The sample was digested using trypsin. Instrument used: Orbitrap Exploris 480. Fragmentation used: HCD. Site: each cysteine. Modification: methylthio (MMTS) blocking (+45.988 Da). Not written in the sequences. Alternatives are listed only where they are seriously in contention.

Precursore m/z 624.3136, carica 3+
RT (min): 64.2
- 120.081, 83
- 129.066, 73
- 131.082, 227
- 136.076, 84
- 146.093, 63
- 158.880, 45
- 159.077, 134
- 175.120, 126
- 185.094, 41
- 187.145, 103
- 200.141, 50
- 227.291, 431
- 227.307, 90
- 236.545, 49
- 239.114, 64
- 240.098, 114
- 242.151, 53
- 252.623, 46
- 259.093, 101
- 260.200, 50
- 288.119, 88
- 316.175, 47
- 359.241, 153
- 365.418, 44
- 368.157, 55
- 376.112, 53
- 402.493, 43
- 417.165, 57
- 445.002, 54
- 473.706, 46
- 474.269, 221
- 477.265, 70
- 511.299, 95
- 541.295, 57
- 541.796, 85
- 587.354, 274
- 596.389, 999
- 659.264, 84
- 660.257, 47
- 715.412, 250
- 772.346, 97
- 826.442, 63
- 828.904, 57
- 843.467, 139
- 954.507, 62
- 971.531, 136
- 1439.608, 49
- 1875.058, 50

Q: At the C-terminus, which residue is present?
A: Arginine, i.e. R.

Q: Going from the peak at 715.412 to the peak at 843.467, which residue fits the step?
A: The spacing comes out at 128.055. That corresponds to glutamine (Q), residue mass 128.059.

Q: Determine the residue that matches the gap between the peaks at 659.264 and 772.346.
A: The interval measures 113.082 and matches leucine or isoleucine (L/I), residue mass 113.084.

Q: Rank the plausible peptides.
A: SAEEQNLQQQQLDALR
Estimated confidence: 99%

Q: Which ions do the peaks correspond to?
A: 587.354 is y5 | 715.412 is y6 | 131.082 is a2 | 474.269 is y4 | 359.241 is y3 | 843.467 is y7 | 971.531 is y8 | 159.077 is b2 | 175.120 is y1 | 259.093 is internal EE | 772.346 is b7 | 288.119 is b3 | 659.264 is b6 | 477.265 is y8-H2O++ | 826.442 is y7-NH3 | 954.507 is y8-NH3 | 417.165 is b4 | 541.295 is y9-H2O++ | 242.151 is internal LQ

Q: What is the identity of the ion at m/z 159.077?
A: m/z 159.077 is identified as b2, representing the first 2 residues (SA), charge 1+.

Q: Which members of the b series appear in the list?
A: b2, b3, b4, b6 and b7.

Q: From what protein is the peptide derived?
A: RNA-binding motif protein 25 (RBM25, Q8VY15), residues 566 to 581 (shared; other genes: 3).

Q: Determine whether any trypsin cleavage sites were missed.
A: None present.